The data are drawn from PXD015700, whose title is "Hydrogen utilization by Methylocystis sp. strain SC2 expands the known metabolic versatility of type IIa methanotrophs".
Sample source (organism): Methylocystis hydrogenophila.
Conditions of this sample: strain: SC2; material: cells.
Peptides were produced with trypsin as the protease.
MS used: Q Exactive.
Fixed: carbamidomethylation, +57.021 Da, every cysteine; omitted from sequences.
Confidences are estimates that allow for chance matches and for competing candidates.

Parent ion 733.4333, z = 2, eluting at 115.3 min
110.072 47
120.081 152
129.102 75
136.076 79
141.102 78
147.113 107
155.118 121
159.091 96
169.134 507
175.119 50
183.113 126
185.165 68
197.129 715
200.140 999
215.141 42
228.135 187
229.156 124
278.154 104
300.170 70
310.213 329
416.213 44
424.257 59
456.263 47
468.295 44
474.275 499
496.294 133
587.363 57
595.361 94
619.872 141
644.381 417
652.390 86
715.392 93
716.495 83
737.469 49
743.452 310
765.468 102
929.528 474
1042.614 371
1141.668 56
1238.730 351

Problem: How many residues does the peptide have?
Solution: 13 amino acid residues.

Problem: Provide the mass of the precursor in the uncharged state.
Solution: Mass (neutral) 1464.852 Da, computed as (m/z − 1.00728) × 2.

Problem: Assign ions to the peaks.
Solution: 147.113 y1 +K; 278.154 y2 +M; 474.275 y4 +PV; 587.363 y5 +L; 644.381 y6 +G; 743.452 y7 +V; 929.528 y8 +W; 1042.614 y9 +I; 1238.730 y11 +PV; 619.872 y11^2; 228.135 b2 +NI; 424.257 b4 +PV; 129.102 y1-18; 456.263 y4-18; 200.140 a2; 169.134 internal-PV-28; 197.129 internal-PV; 300.170 internal-IW; 310.213 internal-IPV; 496.294 internal-PVIW; 595.361 internal-PVIWV; 159.091 immonium W

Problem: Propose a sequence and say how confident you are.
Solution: NIPVIWVGLPVMK
Estimated confidence: near certain

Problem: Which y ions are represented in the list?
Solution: y1, y2, y4, y5, y6, y7, y8, y9 and y11.

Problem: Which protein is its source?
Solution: DUF459 domain-containing protein (F7D13_15585, A0ABX6EKN7, Methylocystis rosea), residues 214 to 226 (other genes whose proteins hold it: 1).

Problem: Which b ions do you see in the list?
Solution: b2 and b4.